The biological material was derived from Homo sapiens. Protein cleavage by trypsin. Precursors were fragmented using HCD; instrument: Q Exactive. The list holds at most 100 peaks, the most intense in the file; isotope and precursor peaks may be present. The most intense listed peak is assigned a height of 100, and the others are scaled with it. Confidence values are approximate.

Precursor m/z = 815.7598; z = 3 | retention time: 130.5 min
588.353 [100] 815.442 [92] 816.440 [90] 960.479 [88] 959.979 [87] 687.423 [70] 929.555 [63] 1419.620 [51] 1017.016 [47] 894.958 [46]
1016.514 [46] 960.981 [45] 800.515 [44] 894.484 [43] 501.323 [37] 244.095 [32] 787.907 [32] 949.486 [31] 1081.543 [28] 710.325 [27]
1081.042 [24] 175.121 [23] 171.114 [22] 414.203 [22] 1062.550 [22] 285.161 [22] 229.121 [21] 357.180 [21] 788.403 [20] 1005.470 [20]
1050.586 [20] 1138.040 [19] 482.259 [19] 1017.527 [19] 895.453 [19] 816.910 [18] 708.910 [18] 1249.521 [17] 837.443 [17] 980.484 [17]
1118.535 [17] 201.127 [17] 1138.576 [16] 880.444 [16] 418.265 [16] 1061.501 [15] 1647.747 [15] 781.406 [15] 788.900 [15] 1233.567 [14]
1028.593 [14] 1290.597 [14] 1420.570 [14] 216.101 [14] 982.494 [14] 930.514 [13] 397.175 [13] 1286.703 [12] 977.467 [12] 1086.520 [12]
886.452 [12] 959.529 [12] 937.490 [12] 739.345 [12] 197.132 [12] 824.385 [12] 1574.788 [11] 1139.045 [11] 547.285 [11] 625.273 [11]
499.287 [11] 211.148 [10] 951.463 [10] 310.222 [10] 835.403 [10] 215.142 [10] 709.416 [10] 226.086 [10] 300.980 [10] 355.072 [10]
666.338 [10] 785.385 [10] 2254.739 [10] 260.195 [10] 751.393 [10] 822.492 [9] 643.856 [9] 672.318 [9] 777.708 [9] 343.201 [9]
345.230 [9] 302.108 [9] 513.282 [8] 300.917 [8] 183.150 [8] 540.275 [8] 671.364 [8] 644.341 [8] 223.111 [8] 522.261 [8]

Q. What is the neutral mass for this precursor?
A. Multiplying (m/z − 1.00728) by 3 gives a neutral mass of 2444.258 Da.

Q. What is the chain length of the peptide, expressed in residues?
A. Residues: 21.

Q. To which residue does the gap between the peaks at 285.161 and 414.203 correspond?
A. The gap is 129.042, which matches glutamate (E), residue mass 129.043.

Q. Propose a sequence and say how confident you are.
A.
  GLNELMNVC(+57.02)QHVLDKFEASIK (confident, 99%)

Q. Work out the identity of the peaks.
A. 171.114 = b2; 201.127 = y4-NH3++; 260.195 = y2; 285.161 = b3; 397.175 = b4-NH3; 414.203 = b4; 418.265 = y4; 643.856 = y11++; 787.907 = y13++; 788.403 = y13++ isotope; 788.900 = y13++ 2nd isotope; 837.443 = y14++; 937.490 = y8; 951.463 = y16-NH3++; 959.979 = y16++; 960.479 = y16++ isotope; 960.981 = y16++ 2nd isotope; 1005.470 = b17-H2O++; 1016.514 = y17++; 1017.016 = y17++ isotope; 1017.527 = y17++ 2nd isotope; 1050.586 = y9; 1081.042 = y18++; 1081.543 = y18++ isotope; 1138.040 = y19++; 1286.703 = y11; 1574.788 = y13

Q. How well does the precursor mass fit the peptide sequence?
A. Theoretical m/z 815.7470; mass error +15.7 ppm.

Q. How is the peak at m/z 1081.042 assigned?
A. That peak, m/z 1081.042, is y18++: the last 18 residues (ELMNVCQHVLDKFEASIK), charge 2+.